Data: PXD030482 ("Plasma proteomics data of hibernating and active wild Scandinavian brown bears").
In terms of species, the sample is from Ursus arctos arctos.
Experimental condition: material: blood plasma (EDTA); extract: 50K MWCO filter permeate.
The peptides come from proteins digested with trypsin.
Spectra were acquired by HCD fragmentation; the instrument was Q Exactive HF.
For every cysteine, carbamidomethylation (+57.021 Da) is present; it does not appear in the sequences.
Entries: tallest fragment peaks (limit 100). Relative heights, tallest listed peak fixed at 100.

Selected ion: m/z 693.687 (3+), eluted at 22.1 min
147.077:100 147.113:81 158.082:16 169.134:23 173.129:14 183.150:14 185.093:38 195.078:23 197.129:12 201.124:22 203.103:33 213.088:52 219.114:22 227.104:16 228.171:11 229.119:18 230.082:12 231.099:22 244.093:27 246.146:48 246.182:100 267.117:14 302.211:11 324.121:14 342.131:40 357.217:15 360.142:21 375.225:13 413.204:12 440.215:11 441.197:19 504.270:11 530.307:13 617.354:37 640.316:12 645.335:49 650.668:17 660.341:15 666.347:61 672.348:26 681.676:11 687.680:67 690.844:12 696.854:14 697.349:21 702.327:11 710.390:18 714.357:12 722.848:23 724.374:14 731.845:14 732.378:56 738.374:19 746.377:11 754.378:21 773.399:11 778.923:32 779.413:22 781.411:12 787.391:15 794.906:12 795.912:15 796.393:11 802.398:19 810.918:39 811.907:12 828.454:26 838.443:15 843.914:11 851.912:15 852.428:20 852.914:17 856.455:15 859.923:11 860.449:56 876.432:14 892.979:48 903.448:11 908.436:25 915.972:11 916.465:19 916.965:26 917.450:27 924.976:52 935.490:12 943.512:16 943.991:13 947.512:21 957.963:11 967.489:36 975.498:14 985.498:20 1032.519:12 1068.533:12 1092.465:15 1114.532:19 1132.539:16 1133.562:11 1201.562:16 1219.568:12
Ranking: {"ETEVLRQEM[Oxidation]SKDLEEVK": 0.99}
Chemical formula: C86H147N23O34S | Matched intensity: 56% | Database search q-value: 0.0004 | Precursor neutral mass: 2078.039 Da
Marked peaks: y1 at 147.113 | y2 at 246.182 | y3 at 375.225 | y4 at 504.270 | y5 at 617.354 | y6 at 732.378 | y8 at 947.512 | y12++ at 754.378 | y13++ at 810.918 | y14++ at 860.449 | y15++ at 924.976 | y16++ at 975.498 | y16+++ at 650.668 | b2 at 231.099 | b3 at 360.142 | b7 at 856.455 | b8 at 985.498 | b9 at 1132.539 | b10 at 1219.568 | b12++ at 731.845 | b14++ at 852.914 | y2-H2O at 228.171 | y3-H2O at 357.217 | y13-CH4SO++ at 778.923 | y14-CH4SO++ at 828.454 | y15-CH4SO++ at 892.979 | y15-H2O++ at 915.972 | y15-NH3++ at 916.465 | b2-H2O at 213.088 | b3-H2O at 342.131 | b4-H2O at 441.197 | b6-H2O at 710.390 | b7-H2O at 838.443 | b8-H2O at 967.489 | b9-CH4SO at 1068.533 | b9-H2O at 1114.532 | b10-H2O at 1201.562 | b12-H2O++ at 722.848 | b14-H2O++ at 843.914 | b15-H2O++ at 908.436 | b16-H2O++ at 957.963 | a2 at 203.103 | prec-CH4SO+++ at 672.348 | prec-H2O+++ at 687.680 | EV-CO internal at 201.124 | EV internal at 229.119 | y15-NH3++ M+1 at 916.965